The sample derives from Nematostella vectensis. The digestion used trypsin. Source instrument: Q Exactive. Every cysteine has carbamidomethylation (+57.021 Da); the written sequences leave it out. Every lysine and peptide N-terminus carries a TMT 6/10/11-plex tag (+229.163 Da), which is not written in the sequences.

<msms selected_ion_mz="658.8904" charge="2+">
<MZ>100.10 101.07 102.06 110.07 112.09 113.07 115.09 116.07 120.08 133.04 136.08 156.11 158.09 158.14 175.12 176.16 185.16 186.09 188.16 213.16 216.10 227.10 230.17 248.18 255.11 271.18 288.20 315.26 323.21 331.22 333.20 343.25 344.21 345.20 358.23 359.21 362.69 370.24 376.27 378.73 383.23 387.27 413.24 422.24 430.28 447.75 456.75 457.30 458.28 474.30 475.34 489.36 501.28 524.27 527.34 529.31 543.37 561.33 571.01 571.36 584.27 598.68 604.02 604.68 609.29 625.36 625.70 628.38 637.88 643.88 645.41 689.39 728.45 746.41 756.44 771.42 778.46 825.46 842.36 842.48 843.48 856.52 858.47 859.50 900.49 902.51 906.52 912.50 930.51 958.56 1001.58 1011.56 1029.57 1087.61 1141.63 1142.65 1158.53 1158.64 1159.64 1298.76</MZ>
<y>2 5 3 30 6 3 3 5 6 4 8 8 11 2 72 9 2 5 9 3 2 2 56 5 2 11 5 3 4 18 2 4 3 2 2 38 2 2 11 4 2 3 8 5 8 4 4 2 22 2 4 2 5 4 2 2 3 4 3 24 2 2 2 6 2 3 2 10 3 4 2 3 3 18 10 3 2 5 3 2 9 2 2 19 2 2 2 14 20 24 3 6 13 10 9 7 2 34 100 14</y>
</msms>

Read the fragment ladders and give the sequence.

The neutral mass calculated from the precursor m/z 658.8904 and charge 2+ is 1315.766 Da.

y series, read from the C-terminus, starting from water plus a proton (19.018):
y1 175.12: +156.10 = R
y2 288.20: +113.08 = L/I
y3 387.27: +99.07 = V
y4 474.30: +87.03 = S
y5 561.33: +87.03 = S
y6 689.39: +128.06 = Q
y7 746.41: +57.02 = G
y8 859.50: +113.09 = L/I
y9 958.56: +99.06 = V
MH+ minus the last y ion: 358.21 = E with the terminal +229.16

b ladder from the N-terminus, baseline proton = 1.007:
b1 359.21: +358.20 = E with the terminal +229.16
b2 458.28: +99.07 = V
b3 571.36: +113.08 = L/I
b4 628.38: +57.02 = G
b5 756.44: +128.06 = Q
b6 843.48: +87.04 = S
b7 930.51: +87.03 = S
b8 1029.57: +99.06 = V
b9 1142.65: +113.08 = L/I
Spacing between the final b ion and MH+ minus water: 156.11 = R

The peptide EVLGQSSVLR is the match, with a theoretical mass of 1315.766 Da. These steps cannot tell L from I.

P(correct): 99%
Assignments: 175.12 [y1], 230.17 [tag ion], 359.21 [b1], 958.56 [y9], 571.36 [b3], 458.28 [b2], 930.51 [b7], 859.50 [y8], 746.41 [y7], 331.22 [a1], 912.50 [b7-H2O], 1029.57 [b8], 158.09 [y1-NH3], 271.18 [y2-NH3], 756.44 [b5], 628.38 [b4], 843.48 [b6], 430.28 [a2], 1142.65 [b9], 1011.56 [b8-H2O], 112.09 [imm(R-NH3)], 186.09 [internal GQ], 288.20 [y2], 101.07 [imm(Q)], 825.46 [b6-H2O], 561.33 [y5], 728.45 [a5], 387.27 [y3], 213.16 [internal VL], 102.06 [imm(E)], 689.39 [y6], 543.37 [a3], 1001.58 [a8], 185.16 [internal VL-CO], 902.51 [a7], 370.24 [y3-NH3], 474.30 [y4], 345.20 [y6++], 216.10 [internal QS], 842.48 [y8-NH3]